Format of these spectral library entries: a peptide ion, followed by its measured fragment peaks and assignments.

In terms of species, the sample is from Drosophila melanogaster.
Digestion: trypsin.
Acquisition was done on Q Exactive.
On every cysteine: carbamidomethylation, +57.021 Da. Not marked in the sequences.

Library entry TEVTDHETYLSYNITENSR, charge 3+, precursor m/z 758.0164
```
107.612=4%
129.102=4%
130.086=4%
136.076=63% (Imm-Y)
169.120=5%
186.033=26%
200.139=10%
203.103=5% (a2)
223.108=12%
231.098=11% (b2)
278.113=8% (internal-YN)
285.101=22%
298.752=7%
299.061=13%
376.195=7% (y3)
432.169=8%
505.235=9% (y4)
566.033=8%
606.286=100% (y5)
620.314=8%
719.363=28% (y6)
816.383=8% (y7-NH3)
833.412=54% (y7)
834.403=19%
875.413=8%
983.432=14%
996.475=12% (y8)
1064.507=9%
1066.478=12% (y9-NH3)
1076.444=14% (b9)
1083.508=13% (y9)
1164.606=9%
1189.512=13%
1258.555=17% (b11-H2O)
```
Match confidence: 99%